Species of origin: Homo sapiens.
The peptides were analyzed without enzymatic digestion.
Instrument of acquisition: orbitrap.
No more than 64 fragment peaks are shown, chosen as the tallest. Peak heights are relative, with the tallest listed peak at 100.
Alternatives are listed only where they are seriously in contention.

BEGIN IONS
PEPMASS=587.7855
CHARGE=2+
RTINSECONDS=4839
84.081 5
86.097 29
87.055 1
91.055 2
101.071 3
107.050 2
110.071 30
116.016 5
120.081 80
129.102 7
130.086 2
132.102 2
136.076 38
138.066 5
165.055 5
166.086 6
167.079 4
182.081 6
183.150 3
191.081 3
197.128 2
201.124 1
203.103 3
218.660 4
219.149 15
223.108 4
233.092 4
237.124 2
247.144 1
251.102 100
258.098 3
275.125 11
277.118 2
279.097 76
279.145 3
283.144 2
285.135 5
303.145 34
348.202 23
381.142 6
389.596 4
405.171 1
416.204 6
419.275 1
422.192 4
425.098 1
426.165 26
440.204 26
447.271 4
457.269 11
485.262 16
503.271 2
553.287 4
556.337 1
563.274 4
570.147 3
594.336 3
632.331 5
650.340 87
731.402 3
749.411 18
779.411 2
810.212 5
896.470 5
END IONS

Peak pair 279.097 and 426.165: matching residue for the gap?
Difference 147.068, in line with phenylalanine (F) (residue mass 147.068).

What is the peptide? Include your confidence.
DYFVPLHHF
Est. probability: 99%

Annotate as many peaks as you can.
251.102 [a2], 650.340 [y5], 120.081 [imm F], 279.097 [b2], 136.076 [imm Y], 303.145 [y2], 110.071 [imm H], 86.097 [imm L/I], 440.204 [y3], 426.165 [b3], 348.202 [internal PLH], 749.411 [y6], 485.262 [internal PLHH], 219.149 [internal FV-28], 275.125 [internal HH], 166.086 [y1], 896.470 [y7], 285.135 [y2-18], 447.271 [internal VPLH], 553.287 [y4], 422.192 [y3-18], 197.128 [internal VP], 247.144 [internal FV]

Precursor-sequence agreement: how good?
The mass error is -3.6 ppm, as the calculated m/z is 587.7876.

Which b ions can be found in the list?
b2 and b3.

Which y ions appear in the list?
y1, y2, y3, y4, y5, y6 and y7.